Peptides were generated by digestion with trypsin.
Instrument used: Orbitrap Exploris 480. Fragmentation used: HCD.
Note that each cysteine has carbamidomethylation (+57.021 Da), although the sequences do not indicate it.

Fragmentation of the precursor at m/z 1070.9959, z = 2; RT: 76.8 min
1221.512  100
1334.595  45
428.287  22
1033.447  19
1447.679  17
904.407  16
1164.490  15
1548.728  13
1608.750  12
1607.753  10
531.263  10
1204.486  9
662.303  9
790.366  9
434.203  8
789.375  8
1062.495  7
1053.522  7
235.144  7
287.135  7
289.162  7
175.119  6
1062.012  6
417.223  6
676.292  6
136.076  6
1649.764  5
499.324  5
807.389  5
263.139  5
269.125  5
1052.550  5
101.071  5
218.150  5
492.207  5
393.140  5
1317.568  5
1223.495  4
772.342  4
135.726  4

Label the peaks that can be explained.
immonium Q (101.07) | immonium Y (136.08) | y1 (175.12) | a2 (235.14) | b2 (263.14) | y2 (289.16) | internal YND (393.14) | y3 (417.22) | b4 (492.21) | y4 (531.26) | y5 (662.30) | b6-H2O (676.29) | b7-H2O (789.38) | y6 (790.37) | b7 (807.39) | y7 (904.41) | y8 (1033.45) | y9 (1164.49) | y10-NH3 (1204.49) | y10 (1221.51) | y11-NH3 (1317.57) | y11 (1334.60) | y12 (1447.68) | y13 (1548.73) | y14 (1649.76)

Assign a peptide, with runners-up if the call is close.
  VYNDTTLLGMENQMNQNR: secure

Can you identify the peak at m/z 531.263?
The m/z 531.263 peak is y4, meaning the last 4 residues (NQNR), charge 1+.

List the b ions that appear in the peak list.
b2, b4 and b7.